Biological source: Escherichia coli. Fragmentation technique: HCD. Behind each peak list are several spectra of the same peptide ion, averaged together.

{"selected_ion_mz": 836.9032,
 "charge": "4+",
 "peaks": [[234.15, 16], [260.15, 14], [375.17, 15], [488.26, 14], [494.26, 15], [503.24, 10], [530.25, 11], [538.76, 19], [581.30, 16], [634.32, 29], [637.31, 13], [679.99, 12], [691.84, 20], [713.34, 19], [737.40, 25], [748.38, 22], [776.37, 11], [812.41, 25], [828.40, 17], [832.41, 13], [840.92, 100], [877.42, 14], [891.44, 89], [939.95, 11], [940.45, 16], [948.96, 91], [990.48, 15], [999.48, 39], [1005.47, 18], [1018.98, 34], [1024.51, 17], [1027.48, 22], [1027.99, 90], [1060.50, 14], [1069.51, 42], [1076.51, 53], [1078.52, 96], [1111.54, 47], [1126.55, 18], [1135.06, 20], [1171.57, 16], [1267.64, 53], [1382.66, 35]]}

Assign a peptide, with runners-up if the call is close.
MKDLSSNTQALTGTN[Deamidated]TGGAIDGVSATDRSPYSK (99%)

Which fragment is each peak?
y2 234.15; y4 494.26; y5 581.30; y6 737.40; y9 1024.51; y10 1111.54; y12 1267.64; y12++ 634.32; y13 1382.66; y13++ 691.84; y14++ 748.38; y16++ 812.41; y17++ 840.92; y18++ 891.44; y19++ 948.96; y20++ 999.48; y21++ 1027.99; y22++ 1078.52; y23++ 1135.06; b2 260.15; b3 375.17; b4 488.26; b7 776.37; b8 877.42; b9 1005.47; b9++ 503.24; b10 1076.51; b10++ 538.76; y19-H2O++ 939.95; y19-NH3++ 940.45; y20-H2O++ 990.48; y21-H2O++ 1018.98; y22-H2O++ 1069.51; y23-NH3++ 1126.55; b10-NH3++ 530.25; b12-NH3++ 637.31; parent-H2O++++ 832.41

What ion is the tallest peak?
m/z 840.92 = y17++; the last 17 residues (GGAIDGVSATDRSPYSK), charge 2+.

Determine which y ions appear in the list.
y2, y4, y5, y6, y9, y10, y12, y13, y14, y16, y17, y18, y19, y20, y21, y22 and y23.

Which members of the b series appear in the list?
b2, b3, b4, b7, b8, b9 and b10.

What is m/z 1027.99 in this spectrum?
m/z 1027.99 = y21++; the last 21 residues (GTNTGGAIDGVSATDRSPYSK), charge 2+.